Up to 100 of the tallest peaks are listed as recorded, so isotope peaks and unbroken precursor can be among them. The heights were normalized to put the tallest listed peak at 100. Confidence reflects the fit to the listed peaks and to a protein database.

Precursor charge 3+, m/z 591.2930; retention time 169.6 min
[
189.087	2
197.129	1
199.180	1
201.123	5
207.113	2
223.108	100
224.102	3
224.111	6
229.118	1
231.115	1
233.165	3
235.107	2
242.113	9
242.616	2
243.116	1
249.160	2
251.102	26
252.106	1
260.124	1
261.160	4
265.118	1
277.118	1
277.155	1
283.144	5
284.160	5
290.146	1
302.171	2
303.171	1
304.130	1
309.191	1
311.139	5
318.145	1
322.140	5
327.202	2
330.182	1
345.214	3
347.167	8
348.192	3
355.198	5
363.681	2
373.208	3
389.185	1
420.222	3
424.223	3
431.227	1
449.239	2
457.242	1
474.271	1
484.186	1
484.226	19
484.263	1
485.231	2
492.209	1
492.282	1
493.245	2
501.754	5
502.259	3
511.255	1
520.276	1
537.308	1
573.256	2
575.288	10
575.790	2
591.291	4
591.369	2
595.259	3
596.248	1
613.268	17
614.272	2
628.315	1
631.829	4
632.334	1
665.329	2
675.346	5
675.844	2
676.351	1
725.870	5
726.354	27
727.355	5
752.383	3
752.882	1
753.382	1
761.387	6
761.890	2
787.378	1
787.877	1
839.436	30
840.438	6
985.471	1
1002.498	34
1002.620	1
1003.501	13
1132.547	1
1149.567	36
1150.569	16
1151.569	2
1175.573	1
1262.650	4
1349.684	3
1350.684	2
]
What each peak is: y2+ +DR (290.146), y3+ +G (347.167), y4+ +H (484.226), y5+ +E (613.268), y6+ +L (726.354), y6++ (363.681), y7+ +L (839.436), y7++ (420.222), y8+ +Y (1002.498), y8++ (501.754), y9+ +F (1149.567), y9++ (575.288), y10+ +I (1262.650), y10++ (631.829), y11+ +S (1349.684), y11++ (675.346), y12++ +T (725.870), y13++ +A (761.387), b2+ +SY (251.102), b3+ +A (322.140), y5-H2O+ (595.259), y8-NH3+ (985.471), y8-NH3++ (493.245), y9-NH3+ (1132.547), y13-H2O++ (752.383), b3-H2O+ (304.130), b5-H2O+ (492.209), a2+ (223.108), precursor+++ (591.291), TS internal (189.087), SI internal (201.123), YA-CO internal (207.113), IF-CO internal (233.165), YA internal (235.107), ATS-H2O internal (242.113), YL-CO internal (249.160), ATS internal (260.124), IF internal (261.160), YL internal (277.155), FY-CO internal (283.144), TSI-H2O internal (284.160), TSI internal (302.171), FY internal (311.139), SIF-H2O internal (330.182), SIF internal (348.192), ATSI internal (373.208), IFY internal (424.223), TSIF internal (449.239), SIFY internal (511.255), IFYL internal (537.308), a2+ 13C (224.111), ATS-H2O internal 13C (243.116), b2+ 13C (252.106), y4+ 13C (485.231), y8++ 13C (502.259), y9++ 13C (575.790), y5+ 13C (614.272), y10++ 13C (632.334), y11++ 13C (675.844), y11++ 13C2 (676.351), y6+ 13C (727.355), y13-H2O++ 13C (752.882), y13-H2O++ 13C2 (753.382), y13++ 13C (761.890), y7+ 13C (840.438), y8+ 13C (1003.501), y9+ 13C (1150.569), y9+ 13C2 (1151.569), y11+ 13C (1350.684)
Sequences that fit:
#1 SYATSIFYLLEHGDR (near certain)
Elemental formula: C81H118N20O25 | Calculated monoisotopic mass: 1770.8577 Da | Backbone bonds with an ion: 12 of 14 | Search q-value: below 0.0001 | Protein match: DUF985 domain-containing protein (CT0370, Q8KFF7) | Protein positions: 45-59 | Species: Chlorobaculum tepidum | Measured neutral mass: 1770.857 Da | Stretches of unproven order: S1-Y2, D14-R15

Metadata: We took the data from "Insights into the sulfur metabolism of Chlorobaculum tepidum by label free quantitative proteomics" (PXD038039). The sample was taken from Chlorobaculum tepidum TLS. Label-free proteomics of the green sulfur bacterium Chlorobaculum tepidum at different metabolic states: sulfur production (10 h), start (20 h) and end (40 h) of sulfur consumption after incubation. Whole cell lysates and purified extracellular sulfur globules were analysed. Sample conditions: material: whole cell lysate; time: 20 hours post incubation. Protease used: trypsin. Ions fragmented via HCD.